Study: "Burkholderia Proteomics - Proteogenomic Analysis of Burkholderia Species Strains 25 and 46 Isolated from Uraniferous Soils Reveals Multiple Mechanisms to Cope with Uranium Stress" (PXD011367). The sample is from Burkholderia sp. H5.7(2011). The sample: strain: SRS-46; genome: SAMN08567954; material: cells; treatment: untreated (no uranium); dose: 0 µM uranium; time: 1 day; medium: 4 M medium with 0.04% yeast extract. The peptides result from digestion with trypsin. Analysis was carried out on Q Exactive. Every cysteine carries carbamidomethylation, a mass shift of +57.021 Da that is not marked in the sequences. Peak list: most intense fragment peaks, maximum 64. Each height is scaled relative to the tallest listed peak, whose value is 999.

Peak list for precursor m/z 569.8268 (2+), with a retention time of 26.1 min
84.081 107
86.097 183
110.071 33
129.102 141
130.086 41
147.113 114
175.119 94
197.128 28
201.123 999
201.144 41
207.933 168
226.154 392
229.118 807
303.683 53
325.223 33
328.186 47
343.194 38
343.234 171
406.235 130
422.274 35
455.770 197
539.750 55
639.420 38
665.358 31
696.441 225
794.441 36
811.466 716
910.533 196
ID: DLVDGAPKPVK, 99%
Modified residues: none
Precursor neutral mass: 1137.639 Da
Fragment annotation: 147.113: y1, 343.234: y3, 639.420: y6, 696.441: y7, 811.466: y8, 406.235: y8^2+, 910.533: y9, 455.770: y9^2+, 229.118: b2, 328.186: b3, 129.102: y1-18, 130.086: y1-17, 325.223: y3-18, 794.441: y8-17, 201.123: a2, 197.128: PV internal, 226.154: PK internal, 422.274: PKPV internal, 84.081: immonium K-17, 86.097: immonium L/I